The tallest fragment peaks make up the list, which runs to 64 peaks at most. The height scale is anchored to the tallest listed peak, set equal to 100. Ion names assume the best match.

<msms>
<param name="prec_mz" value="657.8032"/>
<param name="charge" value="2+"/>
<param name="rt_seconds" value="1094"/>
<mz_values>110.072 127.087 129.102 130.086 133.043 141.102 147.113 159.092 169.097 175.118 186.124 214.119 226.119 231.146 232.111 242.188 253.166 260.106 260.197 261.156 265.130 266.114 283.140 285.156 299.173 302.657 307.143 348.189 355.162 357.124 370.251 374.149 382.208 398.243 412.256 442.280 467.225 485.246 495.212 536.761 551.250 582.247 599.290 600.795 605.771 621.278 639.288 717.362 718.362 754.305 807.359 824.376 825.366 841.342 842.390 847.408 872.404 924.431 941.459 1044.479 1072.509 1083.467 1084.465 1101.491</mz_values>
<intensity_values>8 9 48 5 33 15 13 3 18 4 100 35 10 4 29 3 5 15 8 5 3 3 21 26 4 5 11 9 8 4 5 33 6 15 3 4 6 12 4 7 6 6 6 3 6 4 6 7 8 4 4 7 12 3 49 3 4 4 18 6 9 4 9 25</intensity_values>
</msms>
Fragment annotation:
ion	m/z
y1	147.113
y2	261.156
y3	348.189
y4	485.246
y5	599.290
y7	842.390
y8	941.459
y9	1101.491
y9^2	551.250
b2	214.119
b3	374.149
y1-H2O	129.102
y1-NH3	130.086
y6-NH3	639.288
y7-H2O	824.376
y7-NH3	825.366
y8-NH3	924.431
y9-NH3	1084.465
b3-NH3	357.124
a2	186.124
VC(cam)-CO internal	232.111
VC(cam) internal	260.106
WGNH internal	495.212
imm H	110.072
imm C(cam)	133.043
imm W	159.092
Best hit: NVC(cam)VWGNHSNK, secure, 99%
Theoretical neutral mass: 1313.5935 Da
Intensity explained: 64%
Bonds covered: 8 of 10
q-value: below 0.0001
Protein's organism: Echinococcus multilocularis
Neutral mass: 1313.592 Da
Order not shown by the fragments: N1-V2, W5-G6

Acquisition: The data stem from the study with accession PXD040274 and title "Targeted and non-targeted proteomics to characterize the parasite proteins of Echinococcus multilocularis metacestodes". Origin (species): Echinococcus multilocularis. The sample: material: metacestode vesicle tissue; method: nanoLC C18, Q Exactive, data-dependent label-free. The protein sample was treated with trypsin for digestion. For these spectra the fragmentation method was HCD.